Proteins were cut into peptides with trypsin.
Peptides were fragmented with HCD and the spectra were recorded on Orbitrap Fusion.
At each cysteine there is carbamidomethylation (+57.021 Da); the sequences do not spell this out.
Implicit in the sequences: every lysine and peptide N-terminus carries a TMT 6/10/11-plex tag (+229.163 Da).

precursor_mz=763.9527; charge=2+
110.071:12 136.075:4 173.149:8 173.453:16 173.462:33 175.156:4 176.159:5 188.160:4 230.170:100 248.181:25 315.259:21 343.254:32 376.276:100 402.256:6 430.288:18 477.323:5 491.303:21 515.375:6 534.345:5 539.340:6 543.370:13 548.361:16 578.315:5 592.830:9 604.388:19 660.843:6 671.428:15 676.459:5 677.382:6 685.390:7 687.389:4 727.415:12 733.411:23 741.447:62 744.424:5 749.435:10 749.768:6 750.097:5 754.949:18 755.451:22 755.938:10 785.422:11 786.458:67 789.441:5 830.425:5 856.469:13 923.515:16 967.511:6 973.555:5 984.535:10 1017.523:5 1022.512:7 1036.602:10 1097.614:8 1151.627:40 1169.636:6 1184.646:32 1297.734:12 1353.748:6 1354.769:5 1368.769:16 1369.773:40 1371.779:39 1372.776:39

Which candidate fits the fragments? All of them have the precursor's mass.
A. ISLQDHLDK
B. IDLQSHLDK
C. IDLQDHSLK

Choice A, ISLQDHLDK. Ion types: b and y; matched: 17 for A, 11 for B and 5 for C.

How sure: confident, 99%
Fragment matches:
110.071 immonium H
230.170 cleaved tag
315.259 a1
343.254 b1
376.276 y1
430.288 b2
491.303 y2
515.375 a3
543.370 b3
592.830 y8++
604.388 y3
671.428 b4
741.447 y4
754.949 precursor-H2O++
755.451 precursor-H2O++ iso1
786.458 b5
856.469 y5
923.515 b6
967.511 y6-NH3
984.535 y6
1036.602 b7
1097.614 y7
1151.627 b8
1184.646 y8